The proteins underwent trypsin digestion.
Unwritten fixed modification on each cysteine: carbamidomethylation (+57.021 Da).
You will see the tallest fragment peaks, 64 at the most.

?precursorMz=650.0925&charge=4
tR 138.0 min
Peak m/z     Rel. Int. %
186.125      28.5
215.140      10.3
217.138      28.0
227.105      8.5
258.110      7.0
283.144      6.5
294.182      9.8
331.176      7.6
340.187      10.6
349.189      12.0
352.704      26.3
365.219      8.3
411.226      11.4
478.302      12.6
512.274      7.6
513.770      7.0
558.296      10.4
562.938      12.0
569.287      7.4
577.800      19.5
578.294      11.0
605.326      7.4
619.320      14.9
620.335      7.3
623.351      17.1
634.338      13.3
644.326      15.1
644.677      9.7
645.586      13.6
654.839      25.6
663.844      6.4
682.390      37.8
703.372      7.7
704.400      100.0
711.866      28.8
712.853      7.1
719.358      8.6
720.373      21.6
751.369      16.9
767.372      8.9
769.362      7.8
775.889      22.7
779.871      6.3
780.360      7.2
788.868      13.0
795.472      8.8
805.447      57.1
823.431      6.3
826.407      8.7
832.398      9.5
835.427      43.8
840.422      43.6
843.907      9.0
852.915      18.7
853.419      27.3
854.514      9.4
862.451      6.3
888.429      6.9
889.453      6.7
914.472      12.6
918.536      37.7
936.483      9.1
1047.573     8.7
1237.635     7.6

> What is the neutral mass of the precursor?
Using (m/z − 1.00728) × 4, the mass is 2596.341 Da.

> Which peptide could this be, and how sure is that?
GKYFGTDGVRGVANQELTPELAFK
How sure: almost certain, 99%

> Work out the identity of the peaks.
186.125 [b2]; 215.140 [int LT]; 227.105 [int PE]; 258.110 [int QE]; 294.182 [y2]; 331.176 [b3-H2O]; 340.187 [int PEL]; 349.189 [b3]; 352.704 [y6++]; 365.219 [y3]; 411.226 [int PELA]; 478.302 [y4]; 558.296 [int PELAF]; 619.320 [b12++]; 645.586 [prec-H2O++++]; 654.839 [b13++]; 704.400 [y6]; 711.866 [b14++]; 767.372 [b15-NH3++]; 769.362 [b7]; 775.889 [b15++]; 805.447 [y7]; 840.422 [b16++]; 888.429 [b17-NH3++]; 918.536 [y8]; 1047.573 [y9]; 1237.635 [b12]

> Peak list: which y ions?
y2, y3, y4, y6, y7, y8 and y9.

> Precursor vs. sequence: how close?
The calculated m/z is 650.0894, so the error is +4.7 ppm.

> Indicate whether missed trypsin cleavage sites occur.
missed=2; after K2 and R10.